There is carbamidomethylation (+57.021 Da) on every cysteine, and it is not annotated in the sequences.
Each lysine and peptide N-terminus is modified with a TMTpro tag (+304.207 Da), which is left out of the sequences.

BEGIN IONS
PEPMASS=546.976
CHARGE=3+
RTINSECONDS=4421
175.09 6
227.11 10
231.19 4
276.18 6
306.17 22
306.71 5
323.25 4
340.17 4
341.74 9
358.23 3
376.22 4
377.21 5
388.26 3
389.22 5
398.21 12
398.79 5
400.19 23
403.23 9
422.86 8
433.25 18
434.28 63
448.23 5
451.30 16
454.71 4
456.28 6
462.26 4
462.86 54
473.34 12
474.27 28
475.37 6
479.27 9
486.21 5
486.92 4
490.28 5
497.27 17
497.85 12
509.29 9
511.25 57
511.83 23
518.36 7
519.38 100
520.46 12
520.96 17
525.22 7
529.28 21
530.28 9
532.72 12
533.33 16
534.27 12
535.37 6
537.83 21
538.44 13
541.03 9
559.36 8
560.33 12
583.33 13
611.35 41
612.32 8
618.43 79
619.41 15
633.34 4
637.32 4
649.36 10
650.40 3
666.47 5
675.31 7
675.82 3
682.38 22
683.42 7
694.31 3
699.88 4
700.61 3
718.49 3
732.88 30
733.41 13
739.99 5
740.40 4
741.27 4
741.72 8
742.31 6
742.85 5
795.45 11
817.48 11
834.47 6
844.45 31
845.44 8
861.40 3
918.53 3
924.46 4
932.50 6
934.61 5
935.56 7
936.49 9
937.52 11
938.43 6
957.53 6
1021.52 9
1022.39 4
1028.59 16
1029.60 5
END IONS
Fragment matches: 175.09 y1 +R | 403.23 y3 +LD | 474.27 y4 +A | 611.35 y5 +H | 306.17 y5^2 | 682.38 y6 +A | 341.74 y6^2 | 795.45 y7 +L | 398.21 y7^2 | 924.46 y8 +E | 462.86 y8^2 | 1021.52 y9 +P | 511.25 y9^2 | 434.28 b1 +E | 618.43 b3 +LA | 844.45 b5 +PE | 957.53 b6 +L | 479.27 b6^2 | 1028.59 b7 +A | 583.33 b8^2 +H | 732.88 b11^2 +ALD | 456.28 y4-H2O | 537.83 y10-H2O^2 | 529.28 b2-H2O | 519.38 a2 | 541.03 prec-H2O^3 | 475.37 y4+i | 530.28 b2-H2O+i | 612.32 y5+i | 619.41 b3+i | 683.42 y6+i | 845.44 b5+i | 1022.39 y9+i | 1029.60 b7+i
What it could be:
  ELAPELAHALDR - firm
Source protein: Uncharacterized protein (KY5_2752c, A0A291Q7K6) | Residues: 232-243 | Precursor neutral mass: 1637.906 Da | Order not fixed by the main ion series: L2-A3, L10-D11

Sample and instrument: The sample was prepared from Streptomyces formicae. The peptides result from digestion with trypsin. Recorded with CID fragmentation (instrument: Orbitrap Eclipse). MS2 resolution: low (0.5 m/z tolerance).